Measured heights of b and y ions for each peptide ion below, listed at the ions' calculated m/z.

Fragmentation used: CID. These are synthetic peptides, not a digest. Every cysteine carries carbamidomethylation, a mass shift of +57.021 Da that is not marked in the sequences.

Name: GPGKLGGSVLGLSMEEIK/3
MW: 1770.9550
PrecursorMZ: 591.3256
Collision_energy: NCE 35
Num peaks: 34
260.197 6 y2
284.166 2 b7^2
325.165 1 y5^2
340.198 30 b4
368.681 7 y6^2
377.216 10 b9^2
389.239 10 y3
425.223 17 y7^2
433.758 42 b10^2
453.282 29 b5
462.269 13 b11^2
510.303 91 b6
518.282 22 y4
518.811 68 b12^2
559.810 6 y10^2
562.327 26 b13^2
567.325 6 b7
627.847 15 b14^2
631.837 2 y12^2
649.323 46 y5
654.357 7 b8
692.369 17 b15^2
716.889 1 y14^2
736.355 100 y6
753.425 47 b9
756.890 25 b16^2
809.448 5 y16^2
813.432 52 b17^2
849.439 26 y7
866.509 16 b10
906.460 88 y8
923.531 10 b11
1019.544 11 y9
1036.615 3 b12

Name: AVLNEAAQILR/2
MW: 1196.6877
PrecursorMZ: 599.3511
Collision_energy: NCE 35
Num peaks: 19
171.113 2 b2
175.119 14 y1
284.197 11 b3
288.203 30 y2
398.240 7 b4
401.287 33 y3
457.756 5 y8^2
514.298 100 y9^2
527.282 23 b5
529.346 41 y4
563.833 12 y10^2
669.357 8 b7
671.420 69 y6
797.415 10 b8
800.462 28 y7
910.499 16 b9
914.505 38 y8
1023.583 37 b10
1027.589 15 y9

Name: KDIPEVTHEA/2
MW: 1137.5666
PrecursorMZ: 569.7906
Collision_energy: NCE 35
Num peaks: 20
219.098 1 y2
244.129 12 b2
341.692 1 b6^2
356.156 10 y3
357.213 35 b3
391.688 3 y7^2
448.230 2 y8^2
454.266 1 b4
457.204 15 y4
460.745 19 b8^2
525.267 65 b9^2
556.273 8 y5
583.309 4 b5
682.377 13 b6
685.315 4 y6
782.368 100 y7
783.425 41 b7
895.452 18 y8
920.484 19 b8
1010.479 32 y9

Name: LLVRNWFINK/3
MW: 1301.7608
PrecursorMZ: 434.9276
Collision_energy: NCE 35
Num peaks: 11
187.624 1 y3^2
227.175 19 b2
261.156 2 y2
374.240 10 y3
391.737 5 b6^2
465.271 4 b7^2
489.269 7 y7^2
521.308 9 y4
538.804 100 y8^2
595.346 27 y9^2
596.388 5 b5

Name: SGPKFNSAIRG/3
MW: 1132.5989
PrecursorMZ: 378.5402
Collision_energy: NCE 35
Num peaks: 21
145.061 19 b2
173.116 3 y3^2
208.634 5 y4^2
232.140 5 y2
242.114 1 b3
252.150 6 y5^2
309.172 1 y6^2
316.164 8 b6^2
345.224 100 y3
359.680 30 b7^2
370.208 5 b4
395.198 35 b8^2
416.262 38 y4
446.754 2 y8^2
451.740 2 b9^2
495.280 55 y9^2
503.294 10 y5
517.277 4 b5
523.791 4 y10^2
631.320 10 b6
718.352 10 b7

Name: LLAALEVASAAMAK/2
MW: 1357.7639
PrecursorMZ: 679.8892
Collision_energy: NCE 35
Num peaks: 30
218.150 7 y2
227.175 12 b2
298.213 12 b3
325.171 1 y7^2
349.190 30 y3
369.250 22 b4
374.705 2 y8^2
420.228 32 y4
439.226 3 y9^2
482.334 27 b5
491.265 32 y5
495.768 4 y10^2
531.287 1 y11^2
566.805 16 y12^2
578.297 92 y6
611.376 32 b6
623.347 7 y13^2
649.334 77 y7
710.445 47 b7
748.402 63 y8
781.482 63 b8
868.514 19 b9
877.445 100 y9
939.551 13 b10
990.529 42 y10
1010.588 35 b11
1061.566 21 y11
1132.603 42 y12
1141.629 16 b12
1212.666 12 b13

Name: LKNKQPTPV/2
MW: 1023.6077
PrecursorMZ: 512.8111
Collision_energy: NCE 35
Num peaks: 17
215.139 93 y2
242.186 23 b2
316.187 5 y3
355.221 1 b6^2
356.229 9 b3
405.745 10 b7^2
413.239 17 y4
454.272 12 b8^2
456.269 29 y8^2
484.324 18 b4
541.298 10 y5
612.383 28 b5
669.393 16 y6
709.436 3 b6
783.436 100 y7
810.483 67 b7
911.531 1 y8

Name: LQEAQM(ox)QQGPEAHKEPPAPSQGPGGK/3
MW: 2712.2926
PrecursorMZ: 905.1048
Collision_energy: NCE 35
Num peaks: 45
358.208 2 y4
371.193 4 b3
415.230 4 y5
442.230 2 b4
448.235 2 y10^2
496.762 18 y11^2
570.288 2 b5
625.330 7 y13^2
630.321 1 y7
693.860 10 y14^2
717.324 4 b6
727.373 22 y8
729.378 16 y15^2
732.830 6 b13^2
793.900 1 y16^2
796.878 11 b14^2
798.410 5 y9
842.426 16 y17^2
845.382 5 b7
861.399 83 b15^2
870.937 46 y18^2
895.463 10 y10
934.966 2 y19^2
958.452 2 b17^2
973.441 6 b8
992.516 100 y11
993.971 52 b18^2
998.995 8 y20^2
1030.462 4 b9
1042.497 5 b19^2
1072.513 22 y21^2
1086.013 1 b20^2
1121.559 11 y12
1127.515 12 b10
1136.542 11 y22^2
1150.042 5 b21^2
1172.061 30 y23^2
1178.553 3 b22^2
1236.582 43 y24^2
1249.654 3 y13
1255.590 2 b24^2
1256.558 6 b11
1327.595 3 b12
1464.654 4 b13
1721.791 3 b15

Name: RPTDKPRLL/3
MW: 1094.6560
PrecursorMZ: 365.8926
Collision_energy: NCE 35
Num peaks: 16
132.102 1 y1
245.186 1 y2
249.674 26 y4^2
254.161 30 b2
299.669 1 b5^2
313.721 19 y5^2
348.195 2 b6^2
355.209 11 b3
401.287 4 y3
421.758 3 y7^2
426.246 3 b7^2
470.236 56 b4
482.788 6 b8^2
498.340 100 y4
598.331 8 b5
626.435 2 y5

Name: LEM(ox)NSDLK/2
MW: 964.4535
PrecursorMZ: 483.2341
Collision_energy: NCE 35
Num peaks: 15
147.113 4 y1
243.134 35 b2
260.197 61 y2
362.171 6 y6^2
375.224 5 y3
390.169 5 b3
426.692 10 y7^2
462.256 6 y4
504.212 3 b4
576.299 19 y5
591.244 2 b5
706.271 53 b6
723.334 100 y6
819.355 4 b7
852.377 14 y7

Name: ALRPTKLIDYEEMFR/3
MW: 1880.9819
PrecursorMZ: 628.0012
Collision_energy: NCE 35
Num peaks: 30
227.118 3 y3^2
322.187 5 y2
334.216 2 b6^2
341.230 22 b3
390.758 37 b7^2
438.282 6 b4
447.300 34 b8^2
453.228 19 y3
495.205 6 y7^2
504.814 37 b9^2
539.330 13 b5
551.747 3 y8^2
582.270 46 y4
586.345 10 b10^2
608.289 4 y9^2
650.867 9 b11^2
667.425 48 b6
672.337 3 y10^2
711.313 72 y5
715.388 10 b12^2
771.387 11 y12^2
780.509 32 b7
849.438 5 y13^2
854.442 6 b14^2
874.376 96 y6
893.593 6 b8
989.403 100 y7
1008.620 4 b9
1102.487 24 y8
1215.571 3 y9

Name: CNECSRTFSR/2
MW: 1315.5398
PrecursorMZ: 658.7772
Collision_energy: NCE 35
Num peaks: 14
262.151 9 y2
275.081 18 b2
404.123 27 b3
409.219 23 y3
457.219 100 y7^2
510.267 32 y4
521.740 18 y8^2
528.205 23 b8^2
571.721 23 b9^2
578.762 32 y9^2
651.186 9 b5
807.287 18 b6
1055.403 5 b8
1142.435 41 b9

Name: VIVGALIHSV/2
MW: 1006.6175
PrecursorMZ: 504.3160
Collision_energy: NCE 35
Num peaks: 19
205.118 5 y2
213.160 39 b2
312.228 14 b3
342.177 16 y3
369.250 4 b4
398.240 20 y8^2
440.287 11 b5
445.777 4 b9^2
454.782 2 y9^2
455.261 20 y4
553.371 16 b6
568.345 15 y5
639.382 8 y6
666.455 11 b7
696.404 40 y7
795.472 100 y8
803.514 10 b8
890.546 2 b9
908.556 1 y9